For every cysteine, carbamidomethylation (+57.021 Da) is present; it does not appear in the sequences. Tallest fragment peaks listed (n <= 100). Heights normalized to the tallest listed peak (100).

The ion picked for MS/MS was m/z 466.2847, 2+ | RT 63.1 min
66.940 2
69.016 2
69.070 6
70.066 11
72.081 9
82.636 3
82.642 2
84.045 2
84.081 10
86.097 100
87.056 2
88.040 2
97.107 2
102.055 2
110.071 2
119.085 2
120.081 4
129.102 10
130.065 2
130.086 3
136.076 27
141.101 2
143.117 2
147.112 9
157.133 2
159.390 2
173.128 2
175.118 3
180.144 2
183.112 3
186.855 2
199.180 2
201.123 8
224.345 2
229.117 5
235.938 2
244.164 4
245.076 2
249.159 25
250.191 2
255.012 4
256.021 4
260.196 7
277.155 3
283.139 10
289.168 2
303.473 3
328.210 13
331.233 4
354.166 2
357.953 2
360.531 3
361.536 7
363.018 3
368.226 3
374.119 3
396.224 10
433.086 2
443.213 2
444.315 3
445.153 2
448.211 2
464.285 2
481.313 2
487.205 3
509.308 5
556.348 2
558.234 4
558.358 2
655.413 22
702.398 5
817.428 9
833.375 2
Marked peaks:
- y1+ +K, 147.112
- y2+ +I, 260.196
- y5+ +GQI, 558.358
- y6+ +P, 655.413
- y6++, 328.210
- b2+ +IY, 277.155
- y1-H2O+, 129.102
- y1-NH3+, 130.086
- a2+, 249.159
- internal-PGQ, 283.139
- internal-PGQI, 396.224
- internal-PGQII, 509.308
- Imm-P, 70.066
- Imm-Q-NH3, 84.045
- Imm-K-NH3, 84.081
- Imm-L/I, 86.097
- Imm-Y, 136.076
Candidate peptides:
- IYPGQIIK (prob. 85%)
Theoretical neutral mass: 930.5539 Da | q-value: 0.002 | From protein: Peptidoglycan binding protein (BATR1942_06720, A0ABN3Z9L0) | Measured neutral mass: 930.555 Da
Further peaks fit a co-eluting peptide: IDEELALK [z=2] - b2+ 229.117, y3+ 331.233, y4+ 444.315, b4+ 487.205, y6+ 702.398, y7+ 817.428

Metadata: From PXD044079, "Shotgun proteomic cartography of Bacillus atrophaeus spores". Sample species: Bacillus atrophaeus ATCC 9372. The sample: strain: ATCC 9372; material: spores; extract: SDS-PAGE single band, trypsin digest. Proteolytic enzyme: trypsin. Instrument for these spectra: Q Exactive HF.